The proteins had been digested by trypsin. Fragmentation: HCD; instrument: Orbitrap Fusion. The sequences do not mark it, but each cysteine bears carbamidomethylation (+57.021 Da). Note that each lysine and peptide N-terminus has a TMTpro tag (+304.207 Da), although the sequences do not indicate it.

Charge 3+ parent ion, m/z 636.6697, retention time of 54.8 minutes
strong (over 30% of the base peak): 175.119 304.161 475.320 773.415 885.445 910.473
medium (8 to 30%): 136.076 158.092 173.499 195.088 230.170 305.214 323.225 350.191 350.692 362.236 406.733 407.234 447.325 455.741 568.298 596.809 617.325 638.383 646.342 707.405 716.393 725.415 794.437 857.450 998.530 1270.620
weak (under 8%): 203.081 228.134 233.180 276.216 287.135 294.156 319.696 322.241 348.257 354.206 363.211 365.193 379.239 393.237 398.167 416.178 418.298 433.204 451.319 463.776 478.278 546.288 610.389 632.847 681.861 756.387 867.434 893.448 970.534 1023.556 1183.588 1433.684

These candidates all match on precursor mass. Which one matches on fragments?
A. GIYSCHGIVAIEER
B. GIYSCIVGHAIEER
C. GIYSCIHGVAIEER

Answer: C (GIYSCIHGVAIEER).

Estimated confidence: high, 99%
Interpreted peaks: 136.08 = imm Y | 158.09 = y1-NH3 | 175.12 = y1 | 195.09 = internal HG | 228.13 = internal GVA | 287.14 = y2-NH3 | 294.16 = internal HGV | 304.16 = y2 | 305.21 = tag ion | 350.19 = y6-NH3²⁺ | 362.24 = b1 | 365.19 = internal HGVA | 416.18 = y3-NH3 | 433.20 = y3 | 447.33 = a2 | 455.74 = y8²⁺ | 475.32 = b2 | 546.29 = y4 | 568.30 = b7²⁺ | 596.81 = b8²⁺ | 610.39 = a3 | 617.33 = y5 | 638.38 = b3 | 646.34 = b9²⁺ | 681.86 = b10²⁺ | 707.41 = b4-H2O | 716.39 = y6 | 725.42 = b4 | 756.39 = y7-NH3 | 773.42 = y7 | 857.45 = a5 | 885.45 = b5 | 893.45 = y8-NH3 | 910.47 = y8 | 970.53 = a6 | 998.53 = b6 | 1023.56 = y9 | 1183.59 = y10 | 1270.62 = y11 | 1433.68 = y12